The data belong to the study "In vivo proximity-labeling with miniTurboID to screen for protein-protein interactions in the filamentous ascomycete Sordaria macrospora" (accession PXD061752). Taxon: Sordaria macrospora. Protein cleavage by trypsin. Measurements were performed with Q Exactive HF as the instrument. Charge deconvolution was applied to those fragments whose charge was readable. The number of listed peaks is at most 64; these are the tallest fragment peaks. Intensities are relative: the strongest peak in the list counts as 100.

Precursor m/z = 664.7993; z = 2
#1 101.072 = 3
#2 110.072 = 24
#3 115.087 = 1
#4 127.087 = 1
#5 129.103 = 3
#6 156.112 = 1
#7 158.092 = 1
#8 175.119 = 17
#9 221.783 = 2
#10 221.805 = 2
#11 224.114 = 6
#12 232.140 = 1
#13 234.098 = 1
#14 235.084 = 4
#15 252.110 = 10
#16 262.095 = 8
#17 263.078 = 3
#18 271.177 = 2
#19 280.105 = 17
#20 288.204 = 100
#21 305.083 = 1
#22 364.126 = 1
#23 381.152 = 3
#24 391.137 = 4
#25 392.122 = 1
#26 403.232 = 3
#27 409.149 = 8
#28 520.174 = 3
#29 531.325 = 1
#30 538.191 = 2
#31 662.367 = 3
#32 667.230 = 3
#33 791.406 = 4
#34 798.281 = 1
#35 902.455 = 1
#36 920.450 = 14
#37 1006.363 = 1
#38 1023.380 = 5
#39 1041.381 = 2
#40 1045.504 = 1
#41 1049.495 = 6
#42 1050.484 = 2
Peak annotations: 175.119 y1 +R | 288.204 y2 +L | 403.232 y3 +D | 531.325 y4 +K | 662.367 y5 +M | 791.406 y6 +E | 920.450 y7 +E | 1049.495 y8 +E | 280.105 b2 +[Formyl]-NH | 409.149 b3 +E | 538.191 b4 +E | 667.230 b5 +E | 798.281 b6 +M | 158.092 y1-NH3 | 271.177 y2-NH3 | 262.095 b2-H2O | 263.078 b2-NH3 | 391.137 b3-H2O | 392.122 b3-NH3 | 520.174 b4-H2O | 1023.380 b8-H2O | 252.110 a2 | 381.152 a3 | 110.072 immonium H
Proposed peptides:
1. [Formyl]-NHEEEMKDLR (prob. 90%)
Mass error: +1.0 ppm; Share of listed intensity explained: 88%; Backbone bonds with an ion: 8 of 9; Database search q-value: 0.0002; Stretches of unproven order: N1-H2